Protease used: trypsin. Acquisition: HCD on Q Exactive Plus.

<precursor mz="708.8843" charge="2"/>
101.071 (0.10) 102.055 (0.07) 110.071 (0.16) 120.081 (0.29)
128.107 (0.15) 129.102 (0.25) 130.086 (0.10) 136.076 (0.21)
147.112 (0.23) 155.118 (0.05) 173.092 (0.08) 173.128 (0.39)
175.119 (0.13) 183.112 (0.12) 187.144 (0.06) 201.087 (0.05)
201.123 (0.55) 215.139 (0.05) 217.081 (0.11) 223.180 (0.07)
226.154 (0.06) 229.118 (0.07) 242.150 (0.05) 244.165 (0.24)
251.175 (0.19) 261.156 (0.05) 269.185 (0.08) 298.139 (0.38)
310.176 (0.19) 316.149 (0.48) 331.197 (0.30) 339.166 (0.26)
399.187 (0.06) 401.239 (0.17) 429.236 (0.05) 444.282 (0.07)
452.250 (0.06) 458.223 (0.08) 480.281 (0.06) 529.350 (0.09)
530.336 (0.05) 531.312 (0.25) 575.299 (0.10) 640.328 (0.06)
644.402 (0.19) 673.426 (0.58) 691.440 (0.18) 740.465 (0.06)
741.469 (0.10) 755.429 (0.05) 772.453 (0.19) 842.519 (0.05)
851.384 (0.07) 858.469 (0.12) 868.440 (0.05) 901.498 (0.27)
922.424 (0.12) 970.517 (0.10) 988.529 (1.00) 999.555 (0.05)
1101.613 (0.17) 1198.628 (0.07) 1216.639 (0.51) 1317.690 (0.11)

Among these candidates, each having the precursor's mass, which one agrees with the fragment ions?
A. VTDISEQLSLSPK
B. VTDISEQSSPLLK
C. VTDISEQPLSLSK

A fits best.

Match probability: 0.99
Annotation: immonium Q 101.071, immonium E 102.055, y1-H2O 129.102, y1-NH3 130.086, y1 147.112, a2 173.128, b2-H2O 183.112, b2 201.123, internal TD 217.081, y2-H2O 226.154, internal DI 229.118, internal QL 242.150, y2 244.165, b3-H2O 298.139, b3 316.149, y3 331.197, a4 401.239, b4 429.236, y4 444.282, internal ISEQ 458.223, y5 531.312, y6 644.402, y7-NH3 755.429, y7 772.453, b8-H2O 868.440, y8 901.498, y9-H2O 970.517, y9 988.529, y10 1101.613, y11-H2O 1198.628, y11 1216.639, y12 1317.690